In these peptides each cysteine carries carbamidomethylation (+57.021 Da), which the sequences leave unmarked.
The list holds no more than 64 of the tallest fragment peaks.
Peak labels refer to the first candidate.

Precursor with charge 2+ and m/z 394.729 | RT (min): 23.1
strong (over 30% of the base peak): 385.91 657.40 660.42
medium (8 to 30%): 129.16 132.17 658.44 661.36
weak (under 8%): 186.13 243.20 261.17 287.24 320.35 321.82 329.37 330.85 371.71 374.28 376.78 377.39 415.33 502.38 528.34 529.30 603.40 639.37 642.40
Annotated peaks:
132.17,y1 +L
261.17,y2 +E
374.28,y3 +L
502.38,y4 +K
603.40,y5 +T
660.42,y6 +G
330.85,y6 2+
129.16,b2 +GA
186.13,b3 +G
287.24,b4 +T
415.33,b5 +K
528.34,b6 +L
657.40,b7 +E
329.37,b7 2+
243.20,y2-H2O
642.40,y6-H2O
321.82,y6-H2O 2+
639.37,b7-H2O
385.91,precursor-H2O 2+
658.44,b7 isotope
661.36,y6 isotope
Interpretation: GAGTKLEL
Confidence: confident, 99%
Molecular formula: C34H61N9O12
Backbone bonds with an ion: 6 of 7

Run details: This sample is of Homo sapiens origin. Sample details: method: Orbitrap Fusion Lumos, chymotrypsin digest, CID. Protease used: chymotrypsin. Fragmentation | CID. Fragment masses are of low resolution, good to about 0.5 m/z.